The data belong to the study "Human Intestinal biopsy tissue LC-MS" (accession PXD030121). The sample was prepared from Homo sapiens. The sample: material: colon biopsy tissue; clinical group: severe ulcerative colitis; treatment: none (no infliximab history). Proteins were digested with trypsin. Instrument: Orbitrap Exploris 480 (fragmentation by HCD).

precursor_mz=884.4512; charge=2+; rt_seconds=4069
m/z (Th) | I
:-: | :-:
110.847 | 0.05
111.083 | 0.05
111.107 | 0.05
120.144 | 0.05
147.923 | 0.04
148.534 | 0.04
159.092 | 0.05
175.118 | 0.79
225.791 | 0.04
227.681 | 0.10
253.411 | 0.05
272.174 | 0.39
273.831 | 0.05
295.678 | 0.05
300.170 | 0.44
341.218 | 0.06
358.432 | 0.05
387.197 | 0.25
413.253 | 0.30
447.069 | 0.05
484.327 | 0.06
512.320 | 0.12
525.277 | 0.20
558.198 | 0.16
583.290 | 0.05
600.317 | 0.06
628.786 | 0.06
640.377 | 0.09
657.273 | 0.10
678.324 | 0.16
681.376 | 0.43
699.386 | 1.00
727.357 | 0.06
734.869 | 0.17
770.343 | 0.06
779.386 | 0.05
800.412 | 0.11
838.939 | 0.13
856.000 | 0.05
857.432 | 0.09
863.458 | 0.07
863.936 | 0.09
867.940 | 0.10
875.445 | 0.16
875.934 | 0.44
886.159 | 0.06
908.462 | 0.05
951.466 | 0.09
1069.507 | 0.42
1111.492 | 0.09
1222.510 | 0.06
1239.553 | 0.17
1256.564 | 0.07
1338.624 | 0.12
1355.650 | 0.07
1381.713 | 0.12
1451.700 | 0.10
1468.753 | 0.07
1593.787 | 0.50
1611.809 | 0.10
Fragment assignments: y1 +R at 175.118, y3 +PD at 387.197, y5 +GR at 600.317, y6 +V at 699.386, y11 at 1256.564, y11++ at 628.786, y12 +V at 1355.650, y12++ at 678.324, y13++ +I at 734.869, b2 +WI at 300.170, b3 +I at 413.253, b4 +V at 512.320, b5 +Q at 640.377, b6 +C(cam) at 800.412, b7 +G at 857.432, b9 +PD at 1069.507, b12 +VGR at 1381.713, b14 +PD at 1593.787, y5-NH3 at 583.290, y6-H2O at 681.376, y9-NH3 at 951.466, y10-NH3 at 1111.492, y11-NH3 at 1239.553, y12-NH3 at 1338.624, y13-NH3 at 1451.700, a2 at 272.174, a4 at 484.327, parent-H2O++ at 875.445, parent-NH3++ at 875.934, int(IVQ) at 341.218, int(PDVGR) at 525.277, imm W at 159.092
Ranking:
#1 WIIVQC(cam)GPDVGRPDR, probability 0.99
Modified residues: carbamidomethylation on C6 | Molecular formula: C77H122N24O22S | Error: -0.4 ppm | Intensity explained: 79% | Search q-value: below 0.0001 | Taxon: Homo sapiens | Observed mass: 1766.888 Da | Stretches of unproven order: W1-I2, P8-D9, G11-R12, P13-D14